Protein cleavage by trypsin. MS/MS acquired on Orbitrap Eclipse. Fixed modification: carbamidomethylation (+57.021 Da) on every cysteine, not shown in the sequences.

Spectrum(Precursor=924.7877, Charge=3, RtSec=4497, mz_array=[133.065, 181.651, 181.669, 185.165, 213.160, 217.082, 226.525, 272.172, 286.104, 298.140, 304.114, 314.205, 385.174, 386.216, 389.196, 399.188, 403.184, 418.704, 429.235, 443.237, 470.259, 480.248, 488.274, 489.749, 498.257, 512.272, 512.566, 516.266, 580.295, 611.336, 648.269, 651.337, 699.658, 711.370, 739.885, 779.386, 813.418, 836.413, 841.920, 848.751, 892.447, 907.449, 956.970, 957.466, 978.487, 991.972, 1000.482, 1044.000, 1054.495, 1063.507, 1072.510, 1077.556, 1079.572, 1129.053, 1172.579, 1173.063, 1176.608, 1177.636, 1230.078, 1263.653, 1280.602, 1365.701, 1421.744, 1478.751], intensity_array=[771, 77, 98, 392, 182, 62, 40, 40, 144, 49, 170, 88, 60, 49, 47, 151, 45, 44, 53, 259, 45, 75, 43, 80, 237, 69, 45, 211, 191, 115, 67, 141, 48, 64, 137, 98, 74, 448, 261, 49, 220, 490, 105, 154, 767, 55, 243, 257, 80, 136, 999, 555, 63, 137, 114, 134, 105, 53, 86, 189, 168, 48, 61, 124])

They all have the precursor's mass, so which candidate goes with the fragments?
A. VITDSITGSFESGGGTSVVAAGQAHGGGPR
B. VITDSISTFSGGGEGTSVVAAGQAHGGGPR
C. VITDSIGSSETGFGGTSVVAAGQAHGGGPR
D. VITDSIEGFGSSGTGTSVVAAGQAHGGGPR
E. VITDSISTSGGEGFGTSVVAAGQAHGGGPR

Pick C, VITDSIGSSETGFGGTSVVAAGQAHGGGPR.

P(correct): 99%
Fragment ions: 272.17 = y2+ | 386.22 = y4+ | 443.24 = y5+ | 580.30 = y6+ | 651.34 = y7+ | 779.39 = y8+ | 836.41 = y9+ | 418.70 = y9++ | 907.45 = y10+ | 978.49 = y11+ | 489.75 = y11++ | 1077.56 = y12+ | 1176.61 = y13+ | 1263.65 = y14+ | 1421.74 = y16+ | 711.37 = y16++ | 1478.75 = y17+ | 739.89 = y17++ | 813.42 = y18++ | 841.92 = y19++ | 892.45 = y20++ | 956.97 = y21++ | 1000.48 = y22++ | 1044.00 = y23++ | 1072.51 = y24++ | 1129.05 = y25++ | 1172.58 = y26++ | 1230.08 = y27++ | 1280.60 = y28++ | 213.16 = b2+ | 314.21 = b3+ | 429.24 = b4+ | 516.27 = b5+ | 991.97 = y22-NH3++ | 1063.51 = y24-H2O++ | 498.26 = b5-H2O+ | 611.34 = b6-H2O+ | 185.17 = a2+ | 488.27 = a5+ | 217.08 = int. TD | 286.10 = int. TDS-H2O | 304.11 = int. TDS | 957.47 = y21++ iso1